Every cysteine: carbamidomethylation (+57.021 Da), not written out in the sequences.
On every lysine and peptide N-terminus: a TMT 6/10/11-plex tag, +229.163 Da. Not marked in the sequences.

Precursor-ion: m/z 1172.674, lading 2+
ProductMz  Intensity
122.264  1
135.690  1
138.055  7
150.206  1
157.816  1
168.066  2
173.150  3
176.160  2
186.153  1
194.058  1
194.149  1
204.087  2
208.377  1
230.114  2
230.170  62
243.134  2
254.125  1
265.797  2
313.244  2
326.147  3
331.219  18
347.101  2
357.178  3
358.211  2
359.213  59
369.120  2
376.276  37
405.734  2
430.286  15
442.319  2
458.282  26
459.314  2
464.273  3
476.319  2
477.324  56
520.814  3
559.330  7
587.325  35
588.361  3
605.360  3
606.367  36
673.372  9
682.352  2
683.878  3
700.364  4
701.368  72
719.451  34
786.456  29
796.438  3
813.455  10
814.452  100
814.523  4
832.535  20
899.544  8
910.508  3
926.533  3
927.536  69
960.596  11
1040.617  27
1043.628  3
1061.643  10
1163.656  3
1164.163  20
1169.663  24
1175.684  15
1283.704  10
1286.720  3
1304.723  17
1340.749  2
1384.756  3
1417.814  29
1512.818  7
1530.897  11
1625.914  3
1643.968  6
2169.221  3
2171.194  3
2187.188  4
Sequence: EVENLILENTQLLETK, probability 0.99
Formula: C98[13C]8H180N22[15N]2O34; Monoisotopic mass: 2343.3303 Da; Matched intensity: 91%; Backbone bonds with an ion: 15 of 15; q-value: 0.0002; Protein match: C-Jun-amino-terminal kinase-interacting protein 4 (SPAG9, O60271); Species: Homo sapiens; Order not fixed by the main ion series: none
Ion assignments:
230.114 → int. TQ
230.170 → intact tag
243.134 → int. LE
331.219 → a1
357.178 → int. ENL
359.213 → b1
376.276 → y1
430.286 → a2
458.282 → b2
459.314 → y2-H2O
477.324 → y2
559.330 → a3
587.325 → b3
588.361 → y3-H2O
606.367 → y3
673.372 → a4
701.368 → b4
719.451 → y4
786.456 → a5
796.438 → b5-H2O
814.452 → b5
814.523 → y5-H2O
832.535 → y5
899.544 → a6
910.508 → b6-NH3
927.536 → b6
960.596 → y6
1040.617 → b7
1043.628 → y7-H2O
1061.643 → y7
1164.163 → p-NH3^2
1169.663 → b8
1175.684 → y8
1283.704 → b9
1286.720 → y9-H2O
1304.723 → y9
1384.756 → b10
1417.814 → y10
1512.818 → b11
1530.897 → y11
1643.968 → y12

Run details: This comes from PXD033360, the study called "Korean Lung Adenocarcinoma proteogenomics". Source species: Homo sapiens. Recorded for this sample: material: lung tissue; clinical group: never-smoker lung adenocarcinoma without EGFR or ALK alteration; extract: tryptic peptides, high-pH reversed-phase fraction, global proteome; fraction: 10. Protein cleavage by trypsin. The measurements used Q Exactive as the mass spectrometer and HCD for fragmentation.